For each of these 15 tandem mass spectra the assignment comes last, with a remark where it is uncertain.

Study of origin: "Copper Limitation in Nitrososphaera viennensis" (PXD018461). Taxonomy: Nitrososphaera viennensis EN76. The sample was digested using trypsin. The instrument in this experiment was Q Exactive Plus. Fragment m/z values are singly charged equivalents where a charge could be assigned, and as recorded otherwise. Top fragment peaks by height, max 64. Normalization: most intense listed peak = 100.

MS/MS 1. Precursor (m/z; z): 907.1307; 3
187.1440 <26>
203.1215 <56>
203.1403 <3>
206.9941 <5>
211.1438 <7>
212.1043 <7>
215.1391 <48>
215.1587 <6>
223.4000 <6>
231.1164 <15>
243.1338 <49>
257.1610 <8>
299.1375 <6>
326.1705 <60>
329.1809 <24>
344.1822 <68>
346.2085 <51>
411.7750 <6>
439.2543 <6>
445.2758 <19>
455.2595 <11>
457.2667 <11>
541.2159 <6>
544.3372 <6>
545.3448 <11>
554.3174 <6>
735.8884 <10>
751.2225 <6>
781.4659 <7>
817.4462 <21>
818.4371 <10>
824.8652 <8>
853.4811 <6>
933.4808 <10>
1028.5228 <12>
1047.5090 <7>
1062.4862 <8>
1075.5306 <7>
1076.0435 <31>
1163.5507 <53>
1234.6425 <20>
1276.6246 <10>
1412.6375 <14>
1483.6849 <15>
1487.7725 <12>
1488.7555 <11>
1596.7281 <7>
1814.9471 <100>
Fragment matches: 346.2085 (y3) | 445.2758 (y4) | 544.3372 (y5) | 817.4462 (y8) | 243.1338 (b2) | 344.1822 (b3) | 457.2667 (b4) | 257.1610 (y2-H2O) | 329.1809 (y3-NH3) | 326.1705 (b3-H2O) | 439.2543 (b4-H2O) | 215.1391 (a2) | 455.2595 (PATGK internal)
Suggested sequence: IETINPATGKVIASYDNDSADVVAQK (prob. 0.90)

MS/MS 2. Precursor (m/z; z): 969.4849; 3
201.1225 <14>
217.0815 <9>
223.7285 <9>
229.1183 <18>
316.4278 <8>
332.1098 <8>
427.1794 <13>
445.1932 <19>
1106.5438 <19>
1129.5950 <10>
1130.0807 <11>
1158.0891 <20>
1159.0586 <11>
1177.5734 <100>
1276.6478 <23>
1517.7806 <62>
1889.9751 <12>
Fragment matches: 1106.5438 (y10) | 1177.5734 (y11) | 1276.6478 (y12) | 1517.7806 (y15) | 1889.9751 (y19) | 1129.5950 (y23++) | 1158.0891 (y24++) | 229.1183 (b2) | 445.1932 (b4) | 427.1794 (b4-H2O) | 201.1225 (a2) | 217.0815 (SE internal) | 332.1098 (DSE internal)
Suggested sequence: LDSEFGPAVTTGDVGALVASAETQEKGTR (prob. 0.90)

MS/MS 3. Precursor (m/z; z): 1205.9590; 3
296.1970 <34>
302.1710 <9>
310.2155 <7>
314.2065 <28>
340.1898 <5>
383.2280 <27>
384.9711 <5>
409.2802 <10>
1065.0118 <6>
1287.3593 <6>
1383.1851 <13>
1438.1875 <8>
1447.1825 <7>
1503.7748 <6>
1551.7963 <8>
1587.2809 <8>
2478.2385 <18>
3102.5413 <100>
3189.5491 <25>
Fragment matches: 2478.2385 (y22) | 3102.5413 (y28) | 1551.7963 (y28++) | 3189.5491 (y29) | 314.2065 (b3) | 1438.1875 (y26-NH3++) | 296.1970 (b3-H2O) | 409.2802 (b4-H2O) | 302.1710 (TLS internal)
Suggested sequence: VLTLSPIEGLDEQEQAAGLGYLDKMREDVANLK (prob. 0.60)

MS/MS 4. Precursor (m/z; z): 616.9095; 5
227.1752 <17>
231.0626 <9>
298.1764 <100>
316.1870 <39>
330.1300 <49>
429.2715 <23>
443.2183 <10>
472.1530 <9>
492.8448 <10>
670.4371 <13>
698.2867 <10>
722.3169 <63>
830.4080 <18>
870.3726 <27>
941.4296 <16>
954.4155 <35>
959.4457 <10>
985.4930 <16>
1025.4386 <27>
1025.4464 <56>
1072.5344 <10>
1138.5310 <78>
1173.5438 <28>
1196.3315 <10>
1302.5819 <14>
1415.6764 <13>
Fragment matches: 722.3169 (y6) | 954.4155 (y8) | 1025.4464 (y9) | 1138.5310 (y10) | 316.1870 (b3) | 429.2715 (b4) | 298.1764 (b3-H2O) | 227.1752 (LL internal) | 231.0626 (DD internal) | 330.1300 (DDV internal)
Suggested sequence: TTLLLEGALRDTESIDDVIATMGHDEKH (prob. 0.60)

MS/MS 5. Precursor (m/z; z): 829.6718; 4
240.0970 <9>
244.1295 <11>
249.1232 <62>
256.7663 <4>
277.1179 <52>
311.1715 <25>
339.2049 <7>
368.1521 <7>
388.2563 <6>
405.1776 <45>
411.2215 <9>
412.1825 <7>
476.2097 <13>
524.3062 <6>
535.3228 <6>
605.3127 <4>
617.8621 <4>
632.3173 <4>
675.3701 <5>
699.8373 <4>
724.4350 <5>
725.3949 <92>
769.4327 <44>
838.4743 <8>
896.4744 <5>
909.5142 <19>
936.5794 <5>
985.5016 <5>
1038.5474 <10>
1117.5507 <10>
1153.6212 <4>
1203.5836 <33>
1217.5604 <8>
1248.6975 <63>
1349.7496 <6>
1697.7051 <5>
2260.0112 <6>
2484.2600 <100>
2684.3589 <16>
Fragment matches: 388.2563 (y4) | 535.3228 (y5) | 769.4327 (y7) | 985.5016 (y9) | 1203.5836 (y11) | 2484.2600 (y23) | 2684.3589 (y25) | 277.1179 (b2) | 405.1776 (b3) | 476.2097 (b4) | 249.1232 (a2) | 244.1295 (GVS internal)
Suggested sequence: FEQAGVSLPDLTAARDEALKSMSEPHFALGK (prob. 0.90)

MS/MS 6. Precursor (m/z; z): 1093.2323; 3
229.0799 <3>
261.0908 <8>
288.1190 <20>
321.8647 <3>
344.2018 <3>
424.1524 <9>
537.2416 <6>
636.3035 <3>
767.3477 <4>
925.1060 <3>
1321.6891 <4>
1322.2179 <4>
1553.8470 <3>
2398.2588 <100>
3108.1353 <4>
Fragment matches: 2398.2588 (y22) | 1321.6891 (y24++) | 261.0908 (b2) | 424.1524 (b3) | 537.2416 (b4) | 636.3035 (b5) | 767.3477 (b6) | 344.2018 (LVM internal)
Suggested sequence: MEYLVMLPGPTNVPNRVMNAMLAPVINHR (prob. 0.60)

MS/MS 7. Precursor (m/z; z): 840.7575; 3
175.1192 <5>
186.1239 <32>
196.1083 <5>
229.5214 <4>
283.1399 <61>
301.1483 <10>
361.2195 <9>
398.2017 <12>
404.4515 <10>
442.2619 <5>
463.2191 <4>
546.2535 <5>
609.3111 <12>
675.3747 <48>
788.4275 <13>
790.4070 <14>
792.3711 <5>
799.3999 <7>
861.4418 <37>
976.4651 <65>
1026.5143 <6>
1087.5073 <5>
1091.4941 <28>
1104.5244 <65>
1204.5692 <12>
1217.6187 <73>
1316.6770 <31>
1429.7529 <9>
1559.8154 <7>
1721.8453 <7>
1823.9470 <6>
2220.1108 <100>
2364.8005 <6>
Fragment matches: 175.1192 (y1) | 361.2195 (y3) | 675.3747 (y6) | 790.4070 (y7) | 861.4418 (y8) | 976.4651 (y9) | 1104.5244 (y10) | 1217.6187 (y11) | 609.3111 (y11++) | 1316.6770 (y12) | 1429.7529 (y13) | 1721.8453 (y15) | 1026.5143 (y19++) | 2220.1108 (y21) | 301.1483 (b3) | 398.2017 (b4) | 799.3999 (b9) | 1091.4941 (b11) | 546.2535 (b11++) | 1204.5692 (b12) | 1087.5073 (y10-NH3) | 283.1399 (b3-H2O) | 186.1239 (GK internal)
Suggested sequence: DGKPASAATYELVIQDADGKEVSR (prob. 0.99)

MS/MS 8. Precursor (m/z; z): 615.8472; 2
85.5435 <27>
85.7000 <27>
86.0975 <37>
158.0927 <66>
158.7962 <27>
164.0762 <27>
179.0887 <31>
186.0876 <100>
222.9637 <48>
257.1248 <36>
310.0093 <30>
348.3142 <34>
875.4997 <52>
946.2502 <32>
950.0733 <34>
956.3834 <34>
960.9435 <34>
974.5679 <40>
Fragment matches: 875.4997 (y7) | 974.5679 (y8) | 186.0876 (b2) | 257.1248 (b3) | 158.0927 (a2) | 86.0975 (imm L/I)
Suggested sequence: NAAVMEKINLK (prob. 0.90)

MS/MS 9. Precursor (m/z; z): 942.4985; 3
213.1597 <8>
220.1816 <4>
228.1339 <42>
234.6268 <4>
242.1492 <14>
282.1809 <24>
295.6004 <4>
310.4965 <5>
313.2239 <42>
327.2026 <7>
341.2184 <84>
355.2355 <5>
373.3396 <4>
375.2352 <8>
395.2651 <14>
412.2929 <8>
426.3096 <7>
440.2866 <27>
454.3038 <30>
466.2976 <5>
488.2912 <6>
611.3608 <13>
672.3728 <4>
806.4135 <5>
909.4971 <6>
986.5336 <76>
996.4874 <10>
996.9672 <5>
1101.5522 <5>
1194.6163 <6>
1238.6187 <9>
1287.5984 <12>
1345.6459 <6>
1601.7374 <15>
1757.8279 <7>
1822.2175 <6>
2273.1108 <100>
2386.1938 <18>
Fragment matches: 375.2352 (y3) | 611.3608 (y5) | 986.5336 (y8) | 1101.5522 (y9) | 1238.6187 (y10) | 1601.7374 (y13) | 1757.8279 (y15) | 996.4874 (y17++) | 2273.1108 (y20) | 2386.1938 (y21) | 228.1339 (b3) | 341.2184 (b4) | 440.2866 (b5) | 313.2239 (a4) | 412.2929 (a5) | 213.1597 (LV internal) | 242.1492 (GAL internal) | 282.1809 (LPA internal) | 395.2651 (LPAI internal)
Suggested sequence: VGALVLPAIAYGVSFEHDPMFHVSLR (prob. 0.90)

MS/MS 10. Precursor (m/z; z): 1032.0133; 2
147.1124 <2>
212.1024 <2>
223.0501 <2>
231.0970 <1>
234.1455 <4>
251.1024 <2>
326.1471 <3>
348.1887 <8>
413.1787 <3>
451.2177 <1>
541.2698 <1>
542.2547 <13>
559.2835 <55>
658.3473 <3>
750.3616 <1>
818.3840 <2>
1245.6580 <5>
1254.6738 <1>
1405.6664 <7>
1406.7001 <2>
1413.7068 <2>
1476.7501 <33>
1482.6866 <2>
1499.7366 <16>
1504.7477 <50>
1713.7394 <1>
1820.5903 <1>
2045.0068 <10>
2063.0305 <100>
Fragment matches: 147.1124 (y1) | 234.1455 (y2) | 348.1887 (y3) | 559.2835 (y5) | 658.3473 (y6) | 818.3840 (y7) | 1499.7366 (y13) | 750.3616 (y13++) | 251.1024 (b2) | 451.2177 (b4) | 1245.6580 (b11) | 1405.6664 (b12) | 1504.7477 (b13) | 541.2698 (y5-H2O) | 542.2547 (y5-NH3) | 1482.6866 (y13-NH3) | 1476.7501 (a13) | 2063.0305 (parent) | 212.1024 (PN internal) | 326.1471 (PNN internal) | 413.1787 (PNNS internal)
Suggested sequence: YSISLPDRELAC(cam)VPNNSK (prob. 0.99)

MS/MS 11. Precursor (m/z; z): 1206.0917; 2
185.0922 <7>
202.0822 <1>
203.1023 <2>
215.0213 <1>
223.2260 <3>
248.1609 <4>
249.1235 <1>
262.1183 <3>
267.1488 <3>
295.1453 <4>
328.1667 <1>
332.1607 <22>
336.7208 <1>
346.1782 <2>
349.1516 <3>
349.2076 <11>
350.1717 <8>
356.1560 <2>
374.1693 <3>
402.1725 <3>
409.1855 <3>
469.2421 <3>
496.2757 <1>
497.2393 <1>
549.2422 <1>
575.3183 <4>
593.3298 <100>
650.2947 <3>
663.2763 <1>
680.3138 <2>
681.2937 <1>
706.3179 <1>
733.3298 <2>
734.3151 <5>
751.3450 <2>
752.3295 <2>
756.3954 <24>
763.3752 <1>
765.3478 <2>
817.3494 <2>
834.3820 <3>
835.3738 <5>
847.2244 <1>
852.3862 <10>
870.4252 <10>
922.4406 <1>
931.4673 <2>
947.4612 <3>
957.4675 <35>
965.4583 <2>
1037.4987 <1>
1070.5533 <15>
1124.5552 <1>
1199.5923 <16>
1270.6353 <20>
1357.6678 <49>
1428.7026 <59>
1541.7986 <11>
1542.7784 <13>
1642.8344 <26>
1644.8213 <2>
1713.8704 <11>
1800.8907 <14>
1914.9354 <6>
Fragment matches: 248.1609 (y2) | 349.2076 (y3) | 496.2757 (y4) | 593.3298 (y5) | 756.3954 (y6) | 870.4252 (y7) | 957.4675 (y8) | 1070.5533 (y9) | 1199.5923 (y10) | 1270.6353 (y11) | 1357.6678 (y12) | 1428.7026 (y13) | 1541.7986 (y14) | 1642.8344 (y15) | 1713.8704 (y16) | 1800.8907 (y17) | 1914.9354 (y18) | 203.1023 (b2) | 350.1717 (b3) | 497.2393 (b4) | 575.3183 (y5-H2O) | 185.0922 (b2-H2O) | 332.1607 (b3-H2O) | 680.3138 (b6-H2O) | 681.2937 (b6-NH3) | 751.3450 (b7-H2O) | 752.3295 (b7-NH3) | 852.3862 (b8-H2O) | 1037.4987 (b10-NH3) | 469.2421 (a4) | 202.0822 (NS internal) | 249.1235 (TF internal) | 262.1183 (FN internal) | 267.1488 (FF-CO internal) | 295.1453 (FF internal) | 328.1667 (PFT-H2O internal) | 346.1782 (PFT internal) | 349.1516 (FNS internal) | 374.1693 (NSAT internal) | 409.1855 (FFN internal)
Suggested sequence: TTFFNSATLASAEISNYPFTTK (prob. 0.99)

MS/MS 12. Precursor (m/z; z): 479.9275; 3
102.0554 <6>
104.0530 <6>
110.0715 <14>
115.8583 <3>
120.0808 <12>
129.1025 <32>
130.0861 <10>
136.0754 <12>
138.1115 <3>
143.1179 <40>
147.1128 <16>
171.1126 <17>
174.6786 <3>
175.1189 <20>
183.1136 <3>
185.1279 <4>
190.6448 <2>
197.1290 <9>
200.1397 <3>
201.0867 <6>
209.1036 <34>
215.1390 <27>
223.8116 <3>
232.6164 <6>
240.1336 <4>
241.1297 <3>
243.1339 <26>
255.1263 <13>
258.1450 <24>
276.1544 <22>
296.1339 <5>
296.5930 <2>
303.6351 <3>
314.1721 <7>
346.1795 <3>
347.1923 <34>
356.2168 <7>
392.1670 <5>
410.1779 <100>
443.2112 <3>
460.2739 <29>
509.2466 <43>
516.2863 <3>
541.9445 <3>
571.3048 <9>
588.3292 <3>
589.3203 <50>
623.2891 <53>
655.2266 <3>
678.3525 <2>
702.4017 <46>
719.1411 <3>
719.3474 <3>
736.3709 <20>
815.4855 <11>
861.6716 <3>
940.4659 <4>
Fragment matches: 147.1128 (y1) | 276.1544 (y2) | 347.1923 (y3) | 460.2739 (y4) | 589.3203 (y5) | 702.4017 (y6) | 815.4855 (y7) | 209.1036 (b2) | 296.1339 (b3) | 410.1779 (b4) | 509.2466 (b5) | 255.1263 (b5++) | 623.2891 (b6) | 736.3709 (b7) | 129.1025 (y1-H2O) | 130.0861 (y1-NH3) | 258.1450 (y2-H2O) | 571.3048 (y5-H2O) | 392.1670 (b4-H2O) | 303.6351 (b6-NH3++) | 719.3474 (b7-NH3) | 185.1279 (LA internal) | 201.0867 (AE internal) | 215.1390 (LE-CO internal) | 243.1339 (LE internal) | 314.1721 (ELA internal) | 356.2168 (LLE internal) | 443.2112 (ELAE internal) | 102.0554 (imm E) | 110.0715 (imm H)
Suggested sequence: HASNVNLLELAEK (prob. 0.99)

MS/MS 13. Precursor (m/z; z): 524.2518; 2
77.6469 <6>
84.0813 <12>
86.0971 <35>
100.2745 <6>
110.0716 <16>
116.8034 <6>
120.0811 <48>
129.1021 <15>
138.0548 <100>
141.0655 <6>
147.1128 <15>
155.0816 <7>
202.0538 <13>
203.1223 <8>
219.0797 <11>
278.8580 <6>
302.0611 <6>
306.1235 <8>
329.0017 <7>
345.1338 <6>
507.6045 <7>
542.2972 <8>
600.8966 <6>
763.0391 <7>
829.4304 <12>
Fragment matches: 147.1128 (y1) | 542.2972 (y4) | 829.4304 (y6) | 219.0797 (b2) | 129.1021 (y1-H2O) | 155.0816 (b2-CH4SO) | 84.0813 (imm K-NH3) | 120.0811 (imm F)
Suggested sequence: AM(ox)WTTFFK (prob. 0.90)

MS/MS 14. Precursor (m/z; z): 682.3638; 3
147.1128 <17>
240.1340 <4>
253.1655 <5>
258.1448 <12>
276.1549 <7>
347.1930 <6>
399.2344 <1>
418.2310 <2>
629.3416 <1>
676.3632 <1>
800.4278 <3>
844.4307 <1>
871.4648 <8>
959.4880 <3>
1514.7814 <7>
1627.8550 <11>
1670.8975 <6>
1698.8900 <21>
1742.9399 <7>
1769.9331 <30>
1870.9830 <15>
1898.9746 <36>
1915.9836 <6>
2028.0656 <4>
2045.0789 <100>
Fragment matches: 147.1128 (y1) | 276.1549 (y2) | 347.1930 (y3) | 418.2310 (y4) | 399.2344 (b3) | 844.4307 (b7) | 629.3416 (b11++) | 1514.7814 (b13) | 1627.8550 (b14) | 1698.8900 (b15) | 1769.9331 (b16) | 1898.9746 (b17) | 258.1448 (y2-H2O) | 253.1655 (b2-NH3) | 1670.8975 (a15) | 1870.9830 (a17) | 676.3632 (parent-H2O+++) | 2045.0789 (parent)
Suggested sequence: LREWASTLSGREQLAAEK (prob. 0.90)

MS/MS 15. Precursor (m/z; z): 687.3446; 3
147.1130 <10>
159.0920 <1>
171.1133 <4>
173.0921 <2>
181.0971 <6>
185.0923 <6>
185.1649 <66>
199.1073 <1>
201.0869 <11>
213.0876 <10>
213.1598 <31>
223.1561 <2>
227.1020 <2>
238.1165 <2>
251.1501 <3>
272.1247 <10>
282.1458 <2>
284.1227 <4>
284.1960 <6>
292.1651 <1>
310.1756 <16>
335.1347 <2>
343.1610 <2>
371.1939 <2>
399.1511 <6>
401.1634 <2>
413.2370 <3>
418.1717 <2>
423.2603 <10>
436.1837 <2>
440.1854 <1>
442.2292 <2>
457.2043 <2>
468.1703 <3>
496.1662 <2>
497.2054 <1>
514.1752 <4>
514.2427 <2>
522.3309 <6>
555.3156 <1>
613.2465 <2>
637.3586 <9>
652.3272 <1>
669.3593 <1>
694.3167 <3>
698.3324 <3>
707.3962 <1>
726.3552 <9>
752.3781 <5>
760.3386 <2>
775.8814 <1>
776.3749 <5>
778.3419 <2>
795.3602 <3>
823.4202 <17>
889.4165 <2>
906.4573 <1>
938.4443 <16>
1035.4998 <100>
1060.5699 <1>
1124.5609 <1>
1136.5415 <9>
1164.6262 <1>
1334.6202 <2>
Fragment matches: 147.1130 (y1) | 310.1756 (y2) | 423.2603 (y3) | 522.3309 (y4) | 637.3586 (y5) | 752.3781 (y6) | 938.4443 (y8) | 1035.4998 (y9) | 1136.5415 (y10) | 213.1598 (b2) | 284.1960 (b3) | 413.2370 (b4) | 555.3156 (b6) | 669.3593 (b7) | 823.4202 (b9) | 292.1651 (y2-H2O) | 652.3272 (b7-NH3) | 906.4573 (b10-H2O) | 185.1649 (a2) | 171.1133 (VA internal) | 173.0921 (AE-CO internal) | 181.0971 (PT-H2O internal) | 185.0923 (PD-CO internal) | 199.1073 (PT internal) | 201.0869 (AE internal) | 213.0876 (PD internal) | 272.1247 (AEA internal) | 284.1227 (PDA internal) | 343.1610 (AEAA internal) | 371.1939 (VAEA internal) | 399.1511 (PDAD internal) | 401.1634 (ADDV internal) | 514.1752 (PDADD internal) | 613.2465 (PDADDV internal)
Suggested sequence: IVAEAANGPTTPDADDVLYK (prob. 0.99)